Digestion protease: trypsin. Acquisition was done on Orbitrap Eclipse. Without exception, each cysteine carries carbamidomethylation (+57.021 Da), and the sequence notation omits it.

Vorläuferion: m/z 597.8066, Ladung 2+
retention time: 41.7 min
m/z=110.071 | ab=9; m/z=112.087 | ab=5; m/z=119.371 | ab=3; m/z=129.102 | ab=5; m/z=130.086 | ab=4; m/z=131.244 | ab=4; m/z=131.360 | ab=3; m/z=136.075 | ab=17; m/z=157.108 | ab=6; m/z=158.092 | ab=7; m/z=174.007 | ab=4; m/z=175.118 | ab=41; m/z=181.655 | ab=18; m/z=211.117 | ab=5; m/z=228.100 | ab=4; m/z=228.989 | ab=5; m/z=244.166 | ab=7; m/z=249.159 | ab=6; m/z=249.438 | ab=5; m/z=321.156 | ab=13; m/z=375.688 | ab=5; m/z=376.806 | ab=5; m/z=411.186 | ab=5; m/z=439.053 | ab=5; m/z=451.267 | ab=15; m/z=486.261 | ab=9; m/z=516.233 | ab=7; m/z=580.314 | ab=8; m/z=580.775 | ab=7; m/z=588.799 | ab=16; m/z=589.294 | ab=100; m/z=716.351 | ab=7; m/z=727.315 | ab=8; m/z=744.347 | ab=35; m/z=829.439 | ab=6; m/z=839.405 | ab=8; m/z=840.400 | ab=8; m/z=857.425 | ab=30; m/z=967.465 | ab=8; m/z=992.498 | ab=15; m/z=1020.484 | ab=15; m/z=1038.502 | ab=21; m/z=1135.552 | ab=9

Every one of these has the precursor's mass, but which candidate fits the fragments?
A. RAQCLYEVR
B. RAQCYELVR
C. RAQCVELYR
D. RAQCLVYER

C. Matched b and y fragment ions: 6 for A, 6 for B, 10 for C and 6 for D.

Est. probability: 0.99
Interpreted peaks: 112.087 = R-NH3 immonium, 136.075 = Y immonium, 157.108 = y1-H2O, 158.092 = y1-NH3, 175.118 = y1, 211.117 = b2-NH3, 321.156 = y2-NH3, 451.267 = y3, 516.233 = b4, 580.314 = y4, 588.799 = parent-H2O 2+, 589.294 = parent-NH3 2+, 716.351 = a6, 727.315 = b6-NH3, 744.347 = b6, 839.405 = y6, 840.400 = b7-NH3, 857.425 = b7, 967.465 = y7, 992.498 = a8, 1020.484 = b8, 1038.502 = y8